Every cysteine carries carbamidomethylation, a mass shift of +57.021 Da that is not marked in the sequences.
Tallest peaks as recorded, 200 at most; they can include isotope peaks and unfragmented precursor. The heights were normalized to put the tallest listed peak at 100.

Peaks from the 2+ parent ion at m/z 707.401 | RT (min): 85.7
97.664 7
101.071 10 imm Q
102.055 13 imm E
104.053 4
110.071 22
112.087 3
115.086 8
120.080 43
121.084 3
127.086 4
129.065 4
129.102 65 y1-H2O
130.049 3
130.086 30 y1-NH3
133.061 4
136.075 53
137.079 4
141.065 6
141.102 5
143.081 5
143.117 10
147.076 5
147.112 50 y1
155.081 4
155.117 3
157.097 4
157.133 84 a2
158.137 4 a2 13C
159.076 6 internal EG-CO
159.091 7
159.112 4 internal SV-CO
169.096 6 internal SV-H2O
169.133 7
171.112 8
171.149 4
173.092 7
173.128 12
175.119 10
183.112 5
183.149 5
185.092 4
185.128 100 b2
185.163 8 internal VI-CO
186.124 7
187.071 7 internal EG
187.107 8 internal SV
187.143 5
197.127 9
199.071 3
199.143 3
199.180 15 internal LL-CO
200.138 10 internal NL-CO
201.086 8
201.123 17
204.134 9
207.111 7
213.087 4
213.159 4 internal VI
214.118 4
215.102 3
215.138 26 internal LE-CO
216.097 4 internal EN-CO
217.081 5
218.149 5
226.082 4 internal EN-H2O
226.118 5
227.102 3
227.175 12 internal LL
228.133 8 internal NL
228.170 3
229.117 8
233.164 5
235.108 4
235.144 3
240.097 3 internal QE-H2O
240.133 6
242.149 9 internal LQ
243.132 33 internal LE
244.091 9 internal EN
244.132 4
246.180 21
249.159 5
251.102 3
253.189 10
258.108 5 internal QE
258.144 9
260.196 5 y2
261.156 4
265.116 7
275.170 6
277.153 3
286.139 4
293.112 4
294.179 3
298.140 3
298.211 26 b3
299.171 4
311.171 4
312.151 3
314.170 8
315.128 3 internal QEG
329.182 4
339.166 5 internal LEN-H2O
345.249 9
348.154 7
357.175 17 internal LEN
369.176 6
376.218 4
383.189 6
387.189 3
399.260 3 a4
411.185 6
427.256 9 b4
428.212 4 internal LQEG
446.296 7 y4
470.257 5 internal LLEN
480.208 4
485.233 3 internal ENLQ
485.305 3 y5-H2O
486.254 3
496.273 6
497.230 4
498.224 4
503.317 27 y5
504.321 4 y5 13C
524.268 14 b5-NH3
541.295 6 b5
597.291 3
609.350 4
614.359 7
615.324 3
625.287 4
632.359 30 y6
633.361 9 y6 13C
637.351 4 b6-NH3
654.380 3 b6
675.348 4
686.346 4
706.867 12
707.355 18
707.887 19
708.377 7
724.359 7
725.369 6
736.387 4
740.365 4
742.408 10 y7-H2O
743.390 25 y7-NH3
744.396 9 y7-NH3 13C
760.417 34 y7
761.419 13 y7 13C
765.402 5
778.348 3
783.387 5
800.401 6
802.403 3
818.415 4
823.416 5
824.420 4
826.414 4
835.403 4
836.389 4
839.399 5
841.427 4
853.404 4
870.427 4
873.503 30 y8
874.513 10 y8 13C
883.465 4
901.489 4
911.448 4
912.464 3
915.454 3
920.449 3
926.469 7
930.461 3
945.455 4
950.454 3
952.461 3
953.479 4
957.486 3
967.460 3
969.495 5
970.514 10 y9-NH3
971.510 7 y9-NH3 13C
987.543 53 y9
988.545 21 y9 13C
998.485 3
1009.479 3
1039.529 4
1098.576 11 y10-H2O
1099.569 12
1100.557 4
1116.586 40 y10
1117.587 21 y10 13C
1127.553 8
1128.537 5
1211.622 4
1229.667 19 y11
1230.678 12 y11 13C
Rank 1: ALLENLQEGSVIK [0.99]
PTMs: none | Theoretical neutral mass: 1412.7875 Da | Intensity explained: 55% | Bond coverage: 10 of 12 | Measured neutral mass: 1412.787 Da | Stretches of unproven order: A1-L2, S10-V11

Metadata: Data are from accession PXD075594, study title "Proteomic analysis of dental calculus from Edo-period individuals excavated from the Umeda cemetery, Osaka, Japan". Palaeoproteomic analysis of dental calculus from premodern commoners buried in an urban cemetery, used to identify dietary proteins and assess the accessibility of food items. Calculus from each individual was extracted separately, and EDTA and pellet fractions were analysed by LC-MS/MS alongside bone collagen stable isotope analysis. Experimental condition: organism: Homo sapiens; material: dental calculus (archaeological). Digest: trypsin. Peptides were fragmented with HCD and the spectra were recorded on Q Exactive Plus.